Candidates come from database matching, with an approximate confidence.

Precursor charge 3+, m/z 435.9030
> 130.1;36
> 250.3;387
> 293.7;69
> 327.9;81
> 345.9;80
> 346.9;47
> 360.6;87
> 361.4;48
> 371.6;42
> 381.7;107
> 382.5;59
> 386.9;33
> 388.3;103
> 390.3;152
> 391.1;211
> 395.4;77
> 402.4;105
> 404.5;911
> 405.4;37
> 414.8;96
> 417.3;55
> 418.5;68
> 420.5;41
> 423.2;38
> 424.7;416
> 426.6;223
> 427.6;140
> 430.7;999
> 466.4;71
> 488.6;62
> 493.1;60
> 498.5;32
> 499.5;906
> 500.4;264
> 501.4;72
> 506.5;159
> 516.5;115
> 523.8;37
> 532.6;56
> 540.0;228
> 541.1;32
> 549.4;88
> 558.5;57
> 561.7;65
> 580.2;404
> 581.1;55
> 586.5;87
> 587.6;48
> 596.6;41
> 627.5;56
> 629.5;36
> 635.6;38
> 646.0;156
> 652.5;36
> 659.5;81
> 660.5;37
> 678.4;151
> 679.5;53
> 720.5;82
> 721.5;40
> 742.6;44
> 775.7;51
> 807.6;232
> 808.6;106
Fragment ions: 402.4 y4, 499.5 y5 +P, 250.3 y5 2+, 586.5 y6 +S, 386.9 y7 2+ +W, 493.1 y9 2+ +PD, 720.5 b6, 360.6 b6 2+, 807.6 b7 +S, 404.5 b7 2+, 488.6 b9 2+ +PA, 580.2 b11 2+ +AI, 500.4 y5 isotope, 721.5 b6 isotope, 808.6 b7 isotope
Peptide: ALHPDWSPAAIK - 99%
Precursor mass error: -0.4 ppm; Explained intensity: 42%; Backbone bonds with an ion: 7 of 11

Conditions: The specimen is from Selaginella moellendorffii. Conditions of this sample: run type: fraction series; material: green tissue; extract: native protein extract, size exclusion chromatography; fraction: SEC fraction 23. Proteins were cut into peptides with trypsin. Spectrometer: Orbitrap Fusion Lumos. The fragment scans are low resolution (about ±0.5 m/z).